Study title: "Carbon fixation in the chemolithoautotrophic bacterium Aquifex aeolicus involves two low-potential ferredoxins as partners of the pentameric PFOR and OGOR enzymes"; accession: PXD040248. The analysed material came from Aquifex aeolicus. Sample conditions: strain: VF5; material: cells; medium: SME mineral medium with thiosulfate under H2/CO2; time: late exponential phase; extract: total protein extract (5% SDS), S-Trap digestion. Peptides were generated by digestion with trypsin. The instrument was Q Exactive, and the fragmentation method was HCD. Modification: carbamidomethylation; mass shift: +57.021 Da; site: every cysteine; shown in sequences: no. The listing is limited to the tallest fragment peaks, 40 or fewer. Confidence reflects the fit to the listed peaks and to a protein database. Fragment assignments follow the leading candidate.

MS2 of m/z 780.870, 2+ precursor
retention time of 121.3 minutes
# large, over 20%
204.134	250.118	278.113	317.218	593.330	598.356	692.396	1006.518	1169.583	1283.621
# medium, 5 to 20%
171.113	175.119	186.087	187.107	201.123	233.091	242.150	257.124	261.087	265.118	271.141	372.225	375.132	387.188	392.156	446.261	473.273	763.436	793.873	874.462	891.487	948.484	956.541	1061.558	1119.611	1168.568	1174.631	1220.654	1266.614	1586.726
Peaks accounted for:
204.134,y(2) +GK
317.218,y(3) +L
446.261,y(4) +E
593.330,y(5) +F
692.396,y(6) +V
763.436,y(7) +A
891.487,y(8) +Q
1006.518,y(9) +D
1169.583,y(10) +Y
1283.621,y(11) +N
278.113,b(2) +NY
392.156,b(3) +N
187.107,y(2)-NH3
874.462,y(8)-NH3
261.087,b(2)-NH3
375.132,b(3)-NH3
250.118,a(2)
171.113,AV internal
Match: NYNYDQAVFELGK [confident]
PTMs: none
Elemental formula: C71H101N17O23
Monoisotopic mass: 1559.7256 Da
Matched intensity: 64%
Cleavages seen: 10 of 12
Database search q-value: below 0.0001
From protein: Phenylalanine--tRNA ligase beta subunit (pheT, O67620)
Location: 553-565
Organism: Aquifex aeolicus